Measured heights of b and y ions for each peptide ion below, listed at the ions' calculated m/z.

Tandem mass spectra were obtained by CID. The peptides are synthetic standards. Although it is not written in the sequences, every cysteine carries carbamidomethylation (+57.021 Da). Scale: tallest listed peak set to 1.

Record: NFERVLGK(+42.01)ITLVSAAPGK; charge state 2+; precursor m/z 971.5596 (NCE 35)
-----
> 301.187=0.230 <y3>
> 372.224=0.060 <y4>
> 443.261=0.020 <y5>
> 478.792=0.020 <y10 2+>
> 530.293=0.170 <y6>
> 547.262=0.040 <b4>
> 550.317=0.010 <b9 2+>
> 563.845=0.030 <y11 2+>
> 592.356=0.160 <y12 2+>
> 600.840=0.070 <b10 2+>
> 629.362=0.140 <y7>
> 646.331=0.030 <b5>
> 657.382=0.020 <b11 2+>
> 698.432=0.040 <y14 2+>
> 706.917=0.030 <b12 2+>
> 742.446=0.050 <y8>
> 750.433=0.050 <b13 2+>
> 759.415=0.130 <b6>
> 776.483=0.110 <y15 2+>
> 785.951=0.040 <b14 2+>
> 816.436=0.060 <b7>
> 821.470=0.050 <b15 2+>
> 843.493=0.190 <y9>
> 869.996=0.030 <b16 2+>
> 898.507=0.050 <b17 2+>
> 914.538=0.040 <y17 2+>
> 956.578=0.150 <y10>
> 986.542=0.140 <b8>
> 1099.626=0.160 <b9>
> 1126.683=0.030 <y11>
> 1183.704=0.110 <y12>
> 1200.674=0.090 <b10>
> 1296.789=0.060 <y13>
> 1313.758=0.200 <b11>
> 1395.857=0.050 <y14>
> 1412.826=0.400 <b12>
> 1499.858=0.060 <b13>
> 1551.958=0.020 <y15>
> 1570.895=0.210 <b14>
> 1641.932=1.000 <b15>
> 1796.006=0.040 <b17>
-----

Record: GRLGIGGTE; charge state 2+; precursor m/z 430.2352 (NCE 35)
-----
> 148.060=0.410 <y1>
> 214.130=0.150 <b2>
> 249.108=0.270 <y2>
> 306.130=0.170 <y3>
> 327.214=0.100 <b3>
> 356.709=0.210 <b8 2+>
> 363.151=0.240 <y4>
> 384.235=0.110 <b4>
> 401.725=0.030 <y8 2+>
> 476.235=0.070 <y5>
> 497.319=0.890 <b5>
> 533.257=0.060 <y6>
> 554.341=0.420 <b6>
> 611.362=0.350 <b7>
> 646.341=0.330 <y7>
> 712.410=1.000 <b8>
-----

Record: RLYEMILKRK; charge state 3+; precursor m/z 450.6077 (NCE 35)
-----
> 147.113=0.241 <y1>
> 216.158=0.048 <y3 2+>
> 217.132=0.060 <b3 2+>
> 270.192=0.060 <b2>
> 272.700=0.133 <y4 2+>
> 303.214=0.108 <y2>
> 329.242=0.060 <y5 2+>
> 347.173=0.012 <b5 2+>
> 394.762=0.554 <y6 2+>
> 403.715=0.024 <b6 2+>
> 431.309=1.000 <y3>
> 433.256=0.337 <b3>
> 540.815=0.024 <y8 2+>
> 544.393=0.506 <y4>
> 562.298=0.650 <b4>
> 597.357=0.265 <y9 2+>
> 602.355=0.458 <b9 2+>
> 657.477=0.157 <y5>
> 693.339=0.422 <b5>
> 788.518=0.096 <y6>
> 806.423=0.145 <b6>
> 919.507=0.036 <b7>
> 1047.602=0.012 <b8>
-----

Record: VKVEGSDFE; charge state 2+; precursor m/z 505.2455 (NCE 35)
-----
> 148.060=0.100 <y1>
> 228.171=0.190 <b2>
> 228.644=0.030 <b4 2+>
> 257.155=0.010 <b5 2+>
> 295.129=0.290 <y2>
> 327.239=0.130 <b3>
> 358.185=0.110 <b7 2+>
> 410.156=0.140 <y3>
> 431.719=0.220 <b8 2+>
> 456.282=0.620 <b4>
> 497.188=0.470 <y4>
> 513.303=0.030 <b5>
> 554.209=0.450 <y5>
> 600.335=0.230 <b6>
> 683.252=0.530 <y6>
> 715.362=0.430 <b7>
> 782.320=0.470 <y7>
> 862.430=1.000 <b8>
> 910.415=0.060 <y8>
-----